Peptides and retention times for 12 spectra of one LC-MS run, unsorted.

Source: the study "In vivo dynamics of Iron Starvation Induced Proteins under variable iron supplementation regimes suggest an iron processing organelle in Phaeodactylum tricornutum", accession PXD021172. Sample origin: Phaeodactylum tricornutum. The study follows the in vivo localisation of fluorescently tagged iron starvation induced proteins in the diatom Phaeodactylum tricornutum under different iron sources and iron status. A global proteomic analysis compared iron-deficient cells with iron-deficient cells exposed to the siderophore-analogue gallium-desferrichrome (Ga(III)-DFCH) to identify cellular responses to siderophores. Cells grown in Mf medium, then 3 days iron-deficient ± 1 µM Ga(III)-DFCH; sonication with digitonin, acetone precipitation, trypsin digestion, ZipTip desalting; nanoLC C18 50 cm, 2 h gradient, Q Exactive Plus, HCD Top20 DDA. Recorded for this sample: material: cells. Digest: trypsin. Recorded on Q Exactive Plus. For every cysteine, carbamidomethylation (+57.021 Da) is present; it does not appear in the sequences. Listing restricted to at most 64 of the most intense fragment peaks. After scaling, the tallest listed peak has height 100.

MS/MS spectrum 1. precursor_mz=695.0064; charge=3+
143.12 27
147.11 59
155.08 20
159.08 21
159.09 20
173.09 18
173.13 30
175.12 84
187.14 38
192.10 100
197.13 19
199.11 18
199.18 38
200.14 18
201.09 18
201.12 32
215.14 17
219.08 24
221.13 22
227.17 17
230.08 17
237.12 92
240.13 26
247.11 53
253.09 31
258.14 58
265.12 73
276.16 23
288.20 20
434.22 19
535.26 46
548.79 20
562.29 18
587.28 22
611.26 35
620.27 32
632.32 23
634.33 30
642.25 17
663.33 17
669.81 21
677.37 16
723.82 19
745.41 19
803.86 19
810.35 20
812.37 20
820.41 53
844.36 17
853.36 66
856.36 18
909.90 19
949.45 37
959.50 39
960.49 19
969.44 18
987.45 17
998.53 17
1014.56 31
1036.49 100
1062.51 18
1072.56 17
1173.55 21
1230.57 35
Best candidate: EAYHSNTALHDVIGDAIEK
Confidence: very strong
Labelled peaks:
y1	147.11
a2	173.09
b2	201.09
y2-H2O	258.14
y2	276.16
y10 2+	548.79
b11-H2O 2+	611.26
b11 2+	620.27
y6	632.32
b12 2+	669.81
y7	745.41
b15-NH3 2+	803.86
b15 2+	812.37
b8-H2O	856.36
y9	959.50
b9-H2O	969.44
b9	987.45
RT (min): 39.1

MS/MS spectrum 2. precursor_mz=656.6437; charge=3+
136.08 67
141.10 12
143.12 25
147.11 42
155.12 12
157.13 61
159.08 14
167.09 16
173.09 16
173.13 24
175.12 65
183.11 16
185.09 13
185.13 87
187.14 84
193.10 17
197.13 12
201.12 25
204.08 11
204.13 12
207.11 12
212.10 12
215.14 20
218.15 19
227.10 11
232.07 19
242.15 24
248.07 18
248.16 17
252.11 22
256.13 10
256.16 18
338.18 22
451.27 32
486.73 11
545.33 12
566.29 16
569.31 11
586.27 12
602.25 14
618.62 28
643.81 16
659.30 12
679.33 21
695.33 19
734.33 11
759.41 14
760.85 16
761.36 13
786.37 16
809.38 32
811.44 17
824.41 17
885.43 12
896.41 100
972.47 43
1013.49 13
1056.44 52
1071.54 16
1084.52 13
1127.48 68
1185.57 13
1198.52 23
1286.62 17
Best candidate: LSSCYATTASDHESPLTK
Confidence: strong
Labelled peaks:
Imm-Y	136.08
y1	147.11
a2	173.13
b2-H2O	183.11
b2	201.12
y2	248.16
y5	545.33
y12 2+	643.81
y13 2+	679.33
y7	811.44
y9	1013.49
y10	1084.52
y11	1185.57
y12	1286.62
RT (min): 27.2

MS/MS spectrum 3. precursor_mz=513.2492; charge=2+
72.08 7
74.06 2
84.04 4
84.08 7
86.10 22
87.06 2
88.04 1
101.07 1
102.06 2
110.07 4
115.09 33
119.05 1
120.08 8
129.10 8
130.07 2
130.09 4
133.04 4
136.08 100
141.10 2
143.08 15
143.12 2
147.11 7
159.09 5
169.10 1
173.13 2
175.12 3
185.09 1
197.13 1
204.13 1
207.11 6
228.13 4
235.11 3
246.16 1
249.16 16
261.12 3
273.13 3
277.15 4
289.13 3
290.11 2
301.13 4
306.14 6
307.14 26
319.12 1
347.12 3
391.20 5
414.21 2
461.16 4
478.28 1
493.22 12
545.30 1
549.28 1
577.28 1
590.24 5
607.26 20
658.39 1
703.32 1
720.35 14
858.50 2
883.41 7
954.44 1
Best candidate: AAYLNWCK
Confidence: very strong
Labelled peaks:
Imm-K-NH3	84.08
Imm-L/I	86.10
Imm-N	87.06
a2	115.09
y1-H2O	129.10
y1-NH3	130.09
Imm-C(cam)	133.04
Imm-Y	136.08
b2	143.08
y1	147.11
Imm-W	159.09
int. AY-CO	207.11
int. LN	228.13
int. AY	235.11
int. YL-CO	249.16
int. NW-CO	273.13
int. YL	277.15
y2-H2O	289.13
y2-NH3	290.11
int. NW	301.13
b3	306.14
y2	307.14
int. WC-CO	319.12
int. WC	347.12
int. YLN	391.20
int. LNW	414.21
int. NWC	461.16
y3	493.22
int. YLNW	577.28
y4-NH3	590.24
y4	607.26
y5-NH3	703.32
y5	720.35
y6	883.41
y7	954.44
RT (min): 38.2

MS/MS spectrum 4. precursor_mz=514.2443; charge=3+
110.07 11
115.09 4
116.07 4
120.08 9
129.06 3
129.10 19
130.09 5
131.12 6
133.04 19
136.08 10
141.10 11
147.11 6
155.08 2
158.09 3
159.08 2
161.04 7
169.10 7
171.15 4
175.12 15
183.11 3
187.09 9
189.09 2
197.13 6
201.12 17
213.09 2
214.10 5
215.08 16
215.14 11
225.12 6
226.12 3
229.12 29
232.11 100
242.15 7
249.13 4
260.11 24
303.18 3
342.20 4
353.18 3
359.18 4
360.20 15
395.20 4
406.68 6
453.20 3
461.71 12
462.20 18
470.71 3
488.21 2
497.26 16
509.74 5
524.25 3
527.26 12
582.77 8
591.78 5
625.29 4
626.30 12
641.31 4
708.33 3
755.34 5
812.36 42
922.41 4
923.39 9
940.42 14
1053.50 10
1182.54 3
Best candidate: CVVELQGEEHGQR
Confidence: very strong
Labelled peaks:
Imm-H	110.07
a1	133.04
y1-NH3	158.09
y1	175.12
int. VE-CO	201.12
int. VE	229.12
a2	232.11
int. LQ	242.15
y4 2+	249.13
b2	260.11
y2	303.18
int. VEL	342.20
y3	360.20
y7 2+	406.68
y8-H2O 2+	461.71
y8-NH3 2+	462.20
y8 2+	470.71
b4	488.21
y4	497.26
y9 2+	527.26
y10-H2O 2+	582.77
y10 2+	591.78
y5	626.30
y11 2+	641.31
y6	755.34
y7	812.36
y8-H2O	922.41
y8-NH3	923.39
y8	940.42
y9	1053.50
y10	1182.54
RT (min): 20.6

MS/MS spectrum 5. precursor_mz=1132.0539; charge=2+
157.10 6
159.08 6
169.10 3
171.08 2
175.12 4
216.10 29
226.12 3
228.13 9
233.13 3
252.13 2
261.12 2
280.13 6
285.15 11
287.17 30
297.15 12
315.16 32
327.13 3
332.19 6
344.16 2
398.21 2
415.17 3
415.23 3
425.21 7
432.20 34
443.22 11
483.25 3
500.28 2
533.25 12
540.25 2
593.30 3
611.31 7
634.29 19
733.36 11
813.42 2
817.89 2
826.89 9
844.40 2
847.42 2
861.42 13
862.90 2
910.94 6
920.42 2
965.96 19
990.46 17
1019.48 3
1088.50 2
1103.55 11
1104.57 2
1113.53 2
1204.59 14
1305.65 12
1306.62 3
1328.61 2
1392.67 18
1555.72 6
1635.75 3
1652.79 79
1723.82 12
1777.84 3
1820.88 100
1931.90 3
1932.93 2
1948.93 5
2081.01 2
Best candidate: SAGVQPAPYSTTLEQVTTPCR
Confidence: very strong
Labelled peaks:
int. GV	157.10
b2	159.08
int. PA	169.10
y1	175.12
b3	216.10
int. QP	226.12
int. VQ	228.13
int. PY-CO	233.13
int. PY	261.12
int. GVQ	285.15
a4	287.17
b4-H2O	297.15
b4	315.16
y3-NH3	415.17
a5	415.23
b5-H2O	425.21
y3	432.20
b5	443.22
y4	533.25
b7-H2O	593.30
b7	611.31
y5	634.29
y6	733.36
y14-H2O 2+	817.89
y14 2+	826.89
y7	861.42
y16 2+	910.94
y17-H2O 2+	965.96
y8	990.46
y9	1103.55
y10	1204.59
y12	1392.67
y13	1555.72
y14-NH3	1635.75
y14	1652.79
y15	1723.82
y16	1820.88
y17-NH3	1931.90
y17	1948.93
RT (min): 49.4

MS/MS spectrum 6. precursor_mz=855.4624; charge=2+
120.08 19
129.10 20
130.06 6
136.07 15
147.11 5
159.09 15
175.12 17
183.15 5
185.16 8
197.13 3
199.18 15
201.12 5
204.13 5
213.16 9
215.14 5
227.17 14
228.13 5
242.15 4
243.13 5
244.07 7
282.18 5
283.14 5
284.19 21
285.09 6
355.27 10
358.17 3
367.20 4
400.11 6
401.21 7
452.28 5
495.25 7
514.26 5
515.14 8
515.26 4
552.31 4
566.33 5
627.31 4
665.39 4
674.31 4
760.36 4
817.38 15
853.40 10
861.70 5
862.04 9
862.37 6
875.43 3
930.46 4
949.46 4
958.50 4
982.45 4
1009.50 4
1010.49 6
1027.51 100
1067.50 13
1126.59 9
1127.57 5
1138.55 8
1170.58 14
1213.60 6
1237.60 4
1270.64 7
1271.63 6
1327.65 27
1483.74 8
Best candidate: LLGVGGSVPIGGSTNPER
Confidence: very strong
Labelled peaks:
y1	175.12
int. VP	197.13
a2	199.18
b2	227.17
int. IGG	228.13
b3	284.19
y3	401.21
y10 2+	514.26
y4	515.26
b7-H2O	566.33
y13-NH3 2+	627.31
b8-H2O	665.39
y7	760.36
y8	817.38
y9	930.46
y10-H2O	1009.50
y10-NH3	1010.49
y10	1027.51
y11	1126.59
y12	1213.60
y13	1270.64
y14	1327.65
y16	1483.74
RT (min): 47.6

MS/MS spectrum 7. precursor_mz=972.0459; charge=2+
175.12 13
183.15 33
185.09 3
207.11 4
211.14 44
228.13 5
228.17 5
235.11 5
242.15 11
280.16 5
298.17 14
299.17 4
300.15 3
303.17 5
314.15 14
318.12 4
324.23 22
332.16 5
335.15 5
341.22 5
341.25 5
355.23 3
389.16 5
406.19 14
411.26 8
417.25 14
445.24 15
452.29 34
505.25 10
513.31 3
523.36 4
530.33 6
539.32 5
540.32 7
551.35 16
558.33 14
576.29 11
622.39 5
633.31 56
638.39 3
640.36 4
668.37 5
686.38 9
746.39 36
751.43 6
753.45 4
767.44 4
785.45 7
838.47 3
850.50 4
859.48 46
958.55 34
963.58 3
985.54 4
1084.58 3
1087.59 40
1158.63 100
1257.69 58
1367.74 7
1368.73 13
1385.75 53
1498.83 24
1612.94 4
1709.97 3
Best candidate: FSPLLQVAEVLIGAVACR
Confidence: very strong
Labelled peaks:
y1	175.12
int. PL-CO	183.15
int. SP	185.09
a2	207.11
int. PL	211.14
int. QV	228.13
b2	235.11
int. LQ	242.15
int. SPL-H2O	280.16
int. SPL	298.17
int. QVA	299.17
int. VAE	300.15
b3-H2O	314.15
y2-NH3	318.12
int. PLL	324.23
b3	332.16
y2	335.15
int. LQV	341.22
int. LLQ	355.23
y3-NH3	389.16
y3	406.19
int. SPLL	411.26
a4	417.25
b4	445.24
int. PLLQ	452.29
y4	505.25
a5	530.33
b5-H2O	540.32
int. PLLQV	551.35
b5	558.33
y5	576.29
int. PLLQVA	622.39
y6	633.31
b6-H2O	668.37
b6	686.38
y7	746.39
b7-H2O	767.44
b7	785.45
b8-H2O	838.47
y8	859.48
y9	958.55
b9	985.54
y10	1087.59
y11	1158.63
y12	1257.69
y13-H2O	1367.74
y13-NH3	1368.73
y13	1385.75
y14	1498.83
RT (min): 106.6

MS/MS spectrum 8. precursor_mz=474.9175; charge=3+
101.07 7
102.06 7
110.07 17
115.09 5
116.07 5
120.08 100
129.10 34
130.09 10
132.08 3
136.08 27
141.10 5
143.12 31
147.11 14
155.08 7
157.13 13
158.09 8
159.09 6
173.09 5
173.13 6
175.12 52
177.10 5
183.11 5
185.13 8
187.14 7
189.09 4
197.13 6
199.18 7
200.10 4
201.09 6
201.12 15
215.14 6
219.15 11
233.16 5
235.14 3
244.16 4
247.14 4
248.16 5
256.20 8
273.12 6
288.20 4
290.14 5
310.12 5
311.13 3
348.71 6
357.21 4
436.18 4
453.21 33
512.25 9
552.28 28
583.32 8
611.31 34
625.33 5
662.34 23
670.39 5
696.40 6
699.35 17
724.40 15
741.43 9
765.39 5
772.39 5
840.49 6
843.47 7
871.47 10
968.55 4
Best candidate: VPREEIFVYDR
Confidence: very strong
Labelled peaks:
Imm-E	102.06
Imm-F	120.08
Imm-Y	136.08
y1-NH3	158.09
y1	175.12
b2	197.13
int. FV-CO	219.15
int. FV	247.14
y2-NH3	273.12
y2	290.14
y3-NH3	436.18
y3	453.21
int. PREE	512.25
y4	552.28
a5	583.32
b5	611.31
int. PREEI	625.33
y10 2+	662.34
a6	696.40
y5	699.35
b6	724.40
int. PREEIF	772.39
a7	843.47
b7	871.47
RT (min): 36.9

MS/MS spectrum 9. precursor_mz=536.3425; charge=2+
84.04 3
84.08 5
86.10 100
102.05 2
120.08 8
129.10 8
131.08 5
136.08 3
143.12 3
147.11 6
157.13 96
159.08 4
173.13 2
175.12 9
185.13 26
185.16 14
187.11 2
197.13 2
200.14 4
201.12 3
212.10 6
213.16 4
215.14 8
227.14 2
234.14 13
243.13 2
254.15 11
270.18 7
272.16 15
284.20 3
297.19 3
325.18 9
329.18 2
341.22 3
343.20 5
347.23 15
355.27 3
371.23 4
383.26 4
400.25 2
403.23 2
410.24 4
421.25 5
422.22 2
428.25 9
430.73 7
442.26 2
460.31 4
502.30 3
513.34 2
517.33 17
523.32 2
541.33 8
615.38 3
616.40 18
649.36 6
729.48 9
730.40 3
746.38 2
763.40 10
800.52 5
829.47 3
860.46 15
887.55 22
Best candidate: AISAIVGILSK
Confidence: very strong
Labelled peaks:
Imm-K-NH3	84.08
Imm-L/I	86.10
y1-H2O	129.10
int. SA-CO	131.08
y1	147.11
a2	157.13
int. SA	159.08
int. IS-CO	173.13
b2	185.13
int. IV-CO	185.16
int. IS	201.12
int. IV	213.16
y2	234.14
b3-H2O	254.15
int. IVG	270.18
b3	272.16
int. AIV	284.20
b4-H2O	325.18
int. AIVG	341.22
b4	343.20
y3	347.23
int. SAIV	371.23
int. IVGI	383.26
y4	460.31
y5	517.33
y6	616.40
y7	729.48
y8	800.52
y9	887.55
Apparently also in the isolation window: EIVDLVLDR (2+, m/z 536.31): y1 175.12, b2 243.13, y3 403.23, y4 502.30, y5 615.38, y6 730.40, y7 829.47
RT (min): 58.0

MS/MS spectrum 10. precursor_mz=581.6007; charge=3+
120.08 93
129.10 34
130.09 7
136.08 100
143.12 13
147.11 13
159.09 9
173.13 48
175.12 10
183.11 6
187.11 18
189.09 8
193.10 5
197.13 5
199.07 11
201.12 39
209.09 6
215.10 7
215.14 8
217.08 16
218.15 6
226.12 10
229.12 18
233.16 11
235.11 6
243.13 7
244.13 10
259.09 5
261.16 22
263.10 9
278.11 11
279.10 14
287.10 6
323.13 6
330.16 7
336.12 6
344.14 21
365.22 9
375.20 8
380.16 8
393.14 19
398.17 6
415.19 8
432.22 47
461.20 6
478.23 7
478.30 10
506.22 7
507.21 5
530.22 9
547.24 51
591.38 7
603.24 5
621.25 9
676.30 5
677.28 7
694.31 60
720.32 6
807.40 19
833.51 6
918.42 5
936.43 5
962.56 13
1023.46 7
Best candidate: GGYDLDVSELFDGNNK
Confidence: very strong
Labelled peaks:
Imm-F	120.08
y1-H2O	129.10
y1-NH3	130.09
Imm-Y	136.08
y1	147.11
int. VS	187.11
int. SE-CO	189.09
int. SE-H2O	199.07
int. DL-CO	201.12
int. DV	215.10
int. EL-CO	215.14
int. SE	217.08
int. DL	229.12
int. FD-CO	235.11
int. EL	243.13
y2-NH3	244.13
y2	261.16
int. FD	263.10
b3	278.11
int. YD	279.10
int. DGN	287.10
int. SEL	330.16
int. GYD	336.12
int. DLD	344.14
y3	375.20
b4	393.14
y4-NH3	415.19
y4	432.22
a5	478.23
b5	506.22
int. YDLD	507.21
y5-NH3	530.22
y5	547.24
b6-H2O	603.24
b6	621.25
y6-H2O	676.30
y6-NH3	677.28
y6	694.31
b7	720.32
y7	807.40
y8	936.43
y9	1023.46
RT (min): 67.9

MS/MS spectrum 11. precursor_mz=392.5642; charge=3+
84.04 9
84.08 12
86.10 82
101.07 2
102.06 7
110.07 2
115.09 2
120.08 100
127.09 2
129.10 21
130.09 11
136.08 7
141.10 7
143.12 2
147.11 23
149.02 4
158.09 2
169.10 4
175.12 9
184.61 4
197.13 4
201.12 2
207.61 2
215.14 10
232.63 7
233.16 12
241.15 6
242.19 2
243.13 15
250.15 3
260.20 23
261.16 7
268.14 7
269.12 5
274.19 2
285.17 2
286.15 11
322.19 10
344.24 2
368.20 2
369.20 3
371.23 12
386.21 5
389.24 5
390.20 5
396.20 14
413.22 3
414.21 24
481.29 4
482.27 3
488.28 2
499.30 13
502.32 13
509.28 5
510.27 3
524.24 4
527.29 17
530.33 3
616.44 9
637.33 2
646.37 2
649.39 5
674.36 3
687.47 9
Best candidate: ERQIFLEIK
Confidence: very strong
Labelled peaks:
Imm-E-H2O	84.04
Imm-K-NH3	84.08
Imm-L/I	86.10
Imm-Q	101.07
a1	102.06
Imm-F	120.08
y1-H2O	129.10
y1-NH3	130.09
y1	147.11
b3 2+	207.61
int. LE-CO	215.14
int. IF-CO	233.16
y2-H2O	242.19
int. LE	243.13
y2	260.20
int. IF	261.16
b2-H2O	268.14
b2-NH3	269.12
int. RQ	285.17
b2	286.15
y3-H2O	371.23
a3	386.21
y3	389.24
int. FLE	390.20
b3-H2O	396.20
b3	414.21
a4	499.30
y4	502.32
b4-H2O	509.28
b4	527.29
a5	646.37
y5	649.39
b5	674.36
RT (min): 37.4

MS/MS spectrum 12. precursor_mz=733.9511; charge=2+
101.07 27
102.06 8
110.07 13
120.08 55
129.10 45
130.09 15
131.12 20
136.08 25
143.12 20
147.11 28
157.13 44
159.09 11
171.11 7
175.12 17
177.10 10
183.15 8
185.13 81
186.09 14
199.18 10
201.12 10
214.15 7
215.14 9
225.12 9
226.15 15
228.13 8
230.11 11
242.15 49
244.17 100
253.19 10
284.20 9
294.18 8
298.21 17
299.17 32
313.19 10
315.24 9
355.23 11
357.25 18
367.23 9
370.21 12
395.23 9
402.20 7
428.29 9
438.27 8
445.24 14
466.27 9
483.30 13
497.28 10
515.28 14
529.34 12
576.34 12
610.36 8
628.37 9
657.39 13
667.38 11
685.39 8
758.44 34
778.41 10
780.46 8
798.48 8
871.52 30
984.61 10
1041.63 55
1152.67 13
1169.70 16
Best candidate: LAIQGLLTQTALPK
Confidence: very strong
Labelled peaks:
Imm-Q	101.07
y1-H2O	129.10
y1-NH3	130.09
int. GL-CO	143.12
y1	147.11
a2	157.13
int. GL	171.11
b2	185.13
int. QG	186.09
int. IQ-CO	214.15
int. LT	215.14
y2-H2O	226.15
int. TQ	230.11
int. IQ	242.15
y2	244.17
int. GLL	284.20
b3	298.21
int. IQG	299.17
int. AIQ	313.19
y3	357.25
int. AIQG	370.21
int. TQTA	402.20
y4	428.29
b5-NH3	466.27
b5	483.30
y5	529.34
y11-H2O 2+	576.34
y6	657.39
y7	758.44
y8	871.52
y9	984.61
y10	1041.63
y11-NH3	1152.67
y11	1169.70
RT (min): 62.5